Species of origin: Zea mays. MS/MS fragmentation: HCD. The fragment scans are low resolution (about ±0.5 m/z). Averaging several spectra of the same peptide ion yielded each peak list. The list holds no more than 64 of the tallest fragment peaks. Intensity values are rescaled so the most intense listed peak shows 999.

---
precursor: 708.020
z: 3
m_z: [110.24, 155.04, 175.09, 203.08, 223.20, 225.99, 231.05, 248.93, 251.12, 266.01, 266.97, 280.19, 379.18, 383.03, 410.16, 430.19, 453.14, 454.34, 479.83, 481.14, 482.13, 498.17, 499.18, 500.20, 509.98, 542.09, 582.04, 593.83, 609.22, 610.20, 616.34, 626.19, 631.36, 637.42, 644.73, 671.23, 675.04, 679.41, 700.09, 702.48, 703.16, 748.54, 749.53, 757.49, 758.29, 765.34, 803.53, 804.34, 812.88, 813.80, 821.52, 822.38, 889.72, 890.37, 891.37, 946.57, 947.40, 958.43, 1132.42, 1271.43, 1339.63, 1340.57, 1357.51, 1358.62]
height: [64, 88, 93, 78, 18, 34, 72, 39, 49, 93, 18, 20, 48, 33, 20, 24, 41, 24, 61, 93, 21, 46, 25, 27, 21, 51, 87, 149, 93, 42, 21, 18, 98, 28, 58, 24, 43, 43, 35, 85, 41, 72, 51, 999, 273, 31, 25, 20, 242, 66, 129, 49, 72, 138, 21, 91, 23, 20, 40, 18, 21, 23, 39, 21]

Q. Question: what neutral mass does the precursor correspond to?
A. Taking the proton mass 1.00728 off the m/z and then multiplying by 3 gives 2121.038 Da.

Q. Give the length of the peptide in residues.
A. A total of 19 residues.

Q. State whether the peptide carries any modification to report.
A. No reportable modification.

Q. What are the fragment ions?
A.
  175.09 y1 +R
  430.19 y3 +VR
  958.43 y8
  479.83 y8²⁺
  616.34 y11²⁺ +GSE
  644.73 y12²⁺ +G
  757.49 y14²⁺ +PQ
  821.52 y15²⁺ +Q
  890.37 y16²⁺ +H
  593.83 y16³⁺
  946.57 y17²⁺ +I
  631.36 y17³⁺
  231.05 b2 +VM
  481.14 b4 +IH
  609.22 b5 +Q
  671.23 y5-NH3
  203.08 a2
  812.88 y15-NH3²⁺ or y15-H2O²⁺
  482.13 b4 iso1
  610.20 b5 iso1

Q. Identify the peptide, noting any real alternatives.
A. VMIHQPQGGSEGNVEEVRR
Conf.: 99%

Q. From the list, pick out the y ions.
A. y1, y3, y8, y11, y12, y14, y15, y16 and y17.

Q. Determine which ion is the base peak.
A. The peak at m/z 757.49 comes from y14²⁺, that is, the last 14 residues (PQGGSEGNVEEVRR), charge 2+.

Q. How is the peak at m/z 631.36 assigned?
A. Ion y17³⁺ is the peak at m/z 631.36: the last 17 residues (IHQPQGGSEGNVEEVRR), charge 3+.

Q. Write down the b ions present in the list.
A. b2, b4 and b5.